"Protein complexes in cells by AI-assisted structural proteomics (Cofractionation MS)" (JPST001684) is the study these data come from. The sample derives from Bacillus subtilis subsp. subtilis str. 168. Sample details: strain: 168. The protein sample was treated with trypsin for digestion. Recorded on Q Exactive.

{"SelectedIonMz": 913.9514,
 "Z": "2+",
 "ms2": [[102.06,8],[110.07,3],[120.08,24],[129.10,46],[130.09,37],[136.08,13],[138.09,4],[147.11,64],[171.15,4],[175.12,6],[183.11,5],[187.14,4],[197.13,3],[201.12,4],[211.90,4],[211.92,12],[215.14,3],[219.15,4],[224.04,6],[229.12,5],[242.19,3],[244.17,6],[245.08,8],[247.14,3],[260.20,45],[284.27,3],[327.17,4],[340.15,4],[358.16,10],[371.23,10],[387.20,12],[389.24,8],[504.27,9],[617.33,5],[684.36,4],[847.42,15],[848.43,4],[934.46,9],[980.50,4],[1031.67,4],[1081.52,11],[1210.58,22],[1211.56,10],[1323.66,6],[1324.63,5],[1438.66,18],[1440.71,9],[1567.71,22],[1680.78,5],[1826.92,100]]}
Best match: TERPSIYSFELDEIK 90%
Mods: none
Molecular formula: C82H127N19O28
Theoretical neutral mass: 1825.9098 Da
Intensity explained: 84%
Order not shown by the fragments: T1-R3, P4-I6
Identified fragments: Imm-E = 102.06, Imm-F = 120.08, y(1)-H2O = 129.10, y(1)-NH3 = 130.09, Imm-Y = 136.08, y(1) = 147.11, int SI-H2O = 183.11, int SI = 201.12, int LD = 229.12, y(2)-H2O = 242.19, int DE = 245.08, y(2) = 260.20, int ELD = 358.16, y(3)-H2O = 371.23, b(3) = 387.20, y(3) = 389.24, y(4) = 504.27, b(6) = 684.36, b(7) = 847.42, b(8) = 934.46, y(8) = 980.50, b(9) = 1081.52, b(10) = 1210.58, b(11) = 1323.66, b(12) = 1438.66, y(12) = 1440.71, b(13) = 1567.71, b(14) = 1680.78, prec = 1826.92